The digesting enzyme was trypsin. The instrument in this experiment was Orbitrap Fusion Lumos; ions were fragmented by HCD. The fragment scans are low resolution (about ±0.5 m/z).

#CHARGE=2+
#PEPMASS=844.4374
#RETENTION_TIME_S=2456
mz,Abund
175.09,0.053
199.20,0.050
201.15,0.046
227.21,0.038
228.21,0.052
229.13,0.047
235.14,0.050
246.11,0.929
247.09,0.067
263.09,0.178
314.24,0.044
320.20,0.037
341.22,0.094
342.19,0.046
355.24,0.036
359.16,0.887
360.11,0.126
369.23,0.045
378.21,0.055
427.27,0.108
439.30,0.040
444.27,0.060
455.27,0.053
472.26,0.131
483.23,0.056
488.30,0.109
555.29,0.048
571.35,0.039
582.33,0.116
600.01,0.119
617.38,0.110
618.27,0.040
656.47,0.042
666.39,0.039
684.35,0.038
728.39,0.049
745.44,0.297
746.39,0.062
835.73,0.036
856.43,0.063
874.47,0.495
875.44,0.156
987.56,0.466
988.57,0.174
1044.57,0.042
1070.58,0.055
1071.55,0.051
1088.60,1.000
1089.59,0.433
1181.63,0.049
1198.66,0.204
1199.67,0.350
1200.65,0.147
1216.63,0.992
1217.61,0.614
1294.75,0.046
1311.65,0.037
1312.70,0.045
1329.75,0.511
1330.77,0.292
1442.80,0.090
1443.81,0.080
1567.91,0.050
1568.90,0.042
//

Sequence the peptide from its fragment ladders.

The 2+ precursor ion, m/z 844.4374, has neutral mass 1686.860 Da.

The y ions, taken from the C-terminus, build up from water plus a proton (19.018):
y1 175.09: +156.07 = R
y? 488.30: +313.21 = residues not identified by this step
y? 617.38: +129.08 = E
y? 745.44: +128.06 = K/Q
y? 874.47: +129.03 = E
y? 987.56: +113.09 = L/I
y? 1088.60: +101.04 = T
y? 1216.63: +128.03 = K/Q
y? 1329.75: +113.12 = L/I
y? 1442.80: +113.05 = L/I
Intact peptide (MH+) less the final y ion: 245.07 = maybe M + N; order not shown

b-ion series, N-terminus onward, starting at 1.007 (a proton):
b? 359.16: +358.15 = residues not identified by this step
b? 472.26: +113.10 = L/I
b? 1200.65: +728.39 = residues not identified by this step

From these steps alone: <245.07>LL(K/Q)TLE(K/Q)E<313.21>R. Any L could be I.

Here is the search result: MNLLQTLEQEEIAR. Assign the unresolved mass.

MN weighs 245.083, for the gap of 245.07.
EIA weighs 313.164, for the gap of 313.21.
Its calculated mass is 1686.861 Da, and the precursor gives 1686.860.

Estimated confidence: high, 99%
Peak labels: 175.09 is y1; 246.11 is b2 or y2; 341.22 is b3-H2O or y3-H2O; 359.16 is b3; 360.11 is b3 isotope; 444.27 is a4; 455.27 is b4-NH3; 472.26 is b4; 488.30 is y4; 582.33 is b5-H2O; 600.01 is y10-H2O²⁺; 617.38 is y5; 618.27 is y5 isotope; 684.35 is b6-NH3; 728.39 is y6-NH3; 745.44 is y6; 746.39 is y6 isotope; 856.43 is y7-H2O; 874.47 is y7; 875.44 is y7 isotope; 987.56 is y8; 988.57 is y8 isotope; 1070.58 is y9-H2O; 1088.60 is y9; 1089.59 is y9 isotope; 1198.66 is y10-H2O; 1200.65 is b10; 1216.63 is y10; 1217.61 is y10 isotope; 1329.75 is y11; 1330.77 is y11 isotope; 1442.80 is y12; 1443.81 is y12 isotope